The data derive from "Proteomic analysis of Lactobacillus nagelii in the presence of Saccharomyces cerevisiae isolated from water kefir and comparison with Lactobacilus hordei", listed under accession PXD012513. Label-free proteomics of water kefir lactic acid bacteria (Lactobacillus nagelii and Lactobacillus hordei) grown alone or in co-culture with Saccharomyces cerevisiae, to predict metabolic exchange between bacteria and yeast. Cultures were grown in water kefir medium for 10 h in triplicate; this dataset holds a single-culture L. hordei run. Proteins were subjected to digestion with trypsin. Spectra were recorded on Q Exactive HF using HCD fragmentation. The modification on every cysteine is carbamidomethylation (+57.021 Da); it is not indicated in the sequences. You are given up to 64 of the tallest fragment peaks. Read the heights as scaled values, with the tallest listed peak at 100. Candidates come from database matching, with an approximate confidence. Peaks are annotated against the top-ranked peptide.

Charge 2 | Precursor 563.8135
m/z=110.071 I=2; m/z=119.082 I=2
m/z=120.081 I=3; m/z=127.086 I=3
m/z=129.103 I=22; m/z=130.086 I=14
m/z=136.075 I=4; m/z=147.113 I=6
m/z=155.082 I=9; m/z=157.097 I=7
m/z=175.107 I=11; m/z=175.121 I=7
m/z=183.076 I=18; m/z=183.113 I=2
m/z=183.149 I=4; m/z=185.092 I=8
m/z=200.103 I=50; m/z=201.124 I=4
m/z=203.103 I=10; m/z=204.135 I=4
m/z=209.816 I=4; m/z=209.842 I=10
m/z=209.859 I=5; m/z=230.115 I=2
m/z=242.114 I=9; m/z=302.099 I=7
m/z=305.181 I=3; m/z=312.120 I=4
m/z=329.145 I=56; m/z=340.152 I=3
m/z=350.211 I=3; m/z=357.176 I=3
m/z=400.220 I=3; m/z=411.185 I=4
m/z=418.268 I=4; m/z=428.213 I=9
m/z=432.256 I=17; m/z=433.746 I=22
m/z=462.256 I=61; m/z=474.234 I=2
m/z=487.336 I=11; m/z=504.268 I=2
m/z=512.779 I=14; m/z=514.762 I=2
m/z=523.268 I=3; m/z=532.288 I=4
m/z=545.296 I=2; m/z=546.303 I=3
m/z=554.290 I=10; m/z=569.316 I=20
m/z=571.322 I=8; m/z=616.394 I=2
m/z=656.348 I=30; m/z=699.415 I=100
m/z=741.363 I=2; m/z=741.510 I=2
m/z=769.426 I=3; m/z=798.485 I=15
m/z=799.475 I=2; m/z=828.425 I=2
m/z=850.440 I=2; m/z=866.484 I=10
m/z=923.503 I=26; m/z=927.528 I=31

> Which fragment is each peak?
* 129.103 = y1-H2O
* 130.086 = y1-NH3
* 147.113 = y1
* 183.076 = b2-NH3
* 200.103 = b2
* 312.120 = b3-NH3
* 329.145 = b3
* 350.211 = y6^2
* 357.176 = internal-QEV
* 400.220 = a4
* 411.185 = b4-NH3
* 428.213 = b4
* 487.336 = y4
* 699.415 = y6
* 798.485 = y7
* 927.528 = y8

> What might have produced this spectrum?
#1 AQEVPDAIRK: 0.99

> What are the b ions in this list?
b2, b3 and b4.

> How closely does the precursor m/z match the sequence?
The m/z should be 563.8144 in theory, so the error is -1.6 ppm.

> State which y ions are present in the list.
y1, y4, y6, y7 and y8.

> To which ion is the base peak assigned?
m/z 699.415 is labelled y6, which refers to the last 6 residues (PDAIRK), charge 1+.